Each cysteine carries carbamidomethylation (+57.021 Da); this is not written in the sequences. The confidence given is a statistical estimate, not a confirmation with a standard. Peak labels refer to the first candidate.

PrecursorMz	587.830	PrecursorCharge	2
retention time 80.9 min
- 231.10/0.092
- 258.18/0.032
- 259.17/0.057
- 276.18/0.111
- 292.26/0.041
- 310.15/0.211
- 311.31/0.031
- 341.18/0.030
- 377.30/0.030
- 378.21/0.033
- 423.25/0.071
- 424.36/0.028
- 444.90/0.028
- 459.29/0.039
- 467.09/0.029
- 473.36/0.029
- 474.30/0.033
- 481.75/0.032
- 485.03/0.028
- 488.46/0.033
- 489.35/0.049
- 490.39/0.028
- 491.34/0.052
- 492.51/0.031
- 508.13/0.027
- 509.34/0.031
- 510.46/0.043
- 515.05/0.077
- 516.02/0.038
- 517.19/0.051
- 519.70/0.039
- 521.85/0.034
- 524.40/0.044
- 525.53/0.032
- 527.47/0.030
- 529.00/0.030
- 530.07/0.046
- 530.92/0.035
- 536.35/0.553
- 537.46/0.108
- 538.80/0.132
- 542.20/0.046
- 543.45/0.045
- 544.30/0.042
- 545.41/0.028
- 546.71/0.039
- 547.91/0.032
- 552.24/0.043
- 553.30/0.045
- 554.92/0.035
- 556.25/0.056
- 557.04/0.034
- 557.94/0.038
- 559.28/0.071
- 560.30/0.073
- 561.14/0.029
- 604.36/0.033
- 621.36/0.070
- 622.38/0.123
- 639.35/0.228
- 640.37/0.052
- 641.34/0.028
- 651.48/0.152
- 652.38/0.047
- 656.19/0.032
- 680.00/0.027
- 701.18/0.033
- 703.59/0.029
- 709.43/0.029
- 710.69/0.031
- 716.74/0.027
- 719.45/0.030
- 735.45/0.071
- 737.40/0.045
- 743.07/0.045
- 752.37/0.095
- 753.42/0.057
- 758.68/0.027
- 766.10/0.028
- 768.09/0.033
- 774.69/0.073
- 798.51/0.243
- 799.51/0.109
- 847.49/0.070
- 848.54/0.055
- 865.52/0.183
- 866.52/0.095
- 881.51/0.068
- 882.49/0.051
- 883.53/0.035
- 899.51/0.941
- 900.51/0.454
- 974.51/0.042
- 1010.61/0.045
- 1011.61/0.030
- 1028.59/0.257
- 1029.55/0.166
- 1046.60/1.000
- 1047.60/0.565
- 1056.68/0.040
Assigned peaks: b2-18 (258.18), b2-17 (259.17), b2 (276.18), y2 (310.15), b3 (377.30), y3 (423.25), y3 iso1 (424.36), b4 (524.40), y4 (536.35), y4 iso1 (537.46), b5-18 (621.36), b5-17 (622.38), b5 (639.35), b5 iso1 (640.37), y5 (651.48), y5 iso1 (652.38), b6-17 (735.45), b6 (752.37), b6 iso1 (753.42), y6 (798.51), y6 iso1 (799.51), b7-18 (847.49), b7 (865.52), b7 iso1 (866.52), y7-18 (881.51), y7 (899.51), y7 iso1 (900.51), b8-18 (1010.61), b8 (1028.59), y8 (1046.60), y8 iso1 (1047.60)
Candidate peptides: {"KFTFDLLYK": "99%"}
Modifications: none
Monoisotopic mass: 1173.6434 Da
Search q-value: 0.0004
Taxon: Mesomycoplasma hyopneumoniae
Precursor neutral mass: 1173.645 Da
Order taken from the database: none

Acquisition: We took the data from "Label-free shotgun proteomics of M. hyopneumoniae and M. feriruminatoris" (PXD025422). Species listed for the study: Mesomycoplasma hyopneumoniae 232 and Mycoplasma feriruminatoris. Sample conditions: strain: 232; material: cells; medium: Hayflick medium without glucose with 0.5% sodium pyruvate; time: 48 h growth. Digestion of the proteins employed trypsin. Setup: LTQ Orbitrap Velos, CID. Fragments were measured at unit resolution, so match them within 0.5 m/z.